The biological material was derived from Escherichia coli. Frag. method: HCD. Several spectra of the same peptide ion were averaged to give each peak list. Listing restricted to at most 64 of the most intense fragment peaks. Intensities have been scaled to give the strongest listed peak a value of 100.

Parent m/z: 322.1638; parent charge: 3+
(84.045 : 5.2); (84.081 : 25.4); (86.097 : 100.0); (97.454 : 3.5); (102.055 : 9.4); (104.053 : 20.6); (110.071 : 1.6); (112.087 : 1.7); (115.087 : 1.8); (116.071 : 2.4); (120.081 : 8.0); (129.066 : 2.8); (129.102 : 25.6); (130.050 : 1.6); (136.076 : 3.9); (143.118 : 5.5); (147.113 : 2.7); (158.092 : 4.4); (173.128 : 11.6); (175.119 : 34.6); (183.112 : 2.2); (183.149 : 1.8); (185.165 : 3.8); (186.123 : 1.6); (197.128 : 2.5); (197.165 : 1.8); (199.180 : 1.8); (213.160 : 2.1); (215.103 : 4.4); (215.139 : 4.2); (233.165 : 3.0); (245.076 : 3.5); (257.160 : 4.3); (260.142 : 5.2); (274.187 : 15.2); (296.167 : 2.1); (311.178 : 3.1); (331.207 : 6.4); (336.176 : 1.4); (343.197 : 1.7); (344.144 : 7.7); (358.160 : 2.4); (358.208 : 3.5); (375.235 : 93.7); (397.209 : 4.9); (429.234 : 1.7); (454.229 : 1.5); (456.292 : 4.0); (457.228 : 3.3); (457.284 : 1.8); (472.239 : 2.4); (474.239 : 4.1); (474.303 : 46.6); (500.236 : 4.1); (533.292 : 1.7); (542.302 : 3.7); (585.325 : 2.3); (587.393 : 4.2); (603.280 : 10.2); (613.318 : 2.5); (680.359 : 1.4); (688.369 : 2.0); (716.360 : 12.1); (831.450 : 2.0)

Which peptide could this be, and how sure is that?
VDEM(ox)VTVR
Conf.: secure, 99%

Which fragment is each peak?
mz,ion
175.119,y1+ +R
274.187,y2+ +V
375.235,y3+ +T
474.303,y4+ +V
215.103,b2+ +VD
344.144,b3+ +E
158.092,y1-NH3+
257.160,y2-NH3+
358.208,y3-NH3+
456.292,y4-H2O+
245.076,int DE
84.045,imm E-H2O
102.055,imm E
104.053,imm M
112.087,imm R-NH3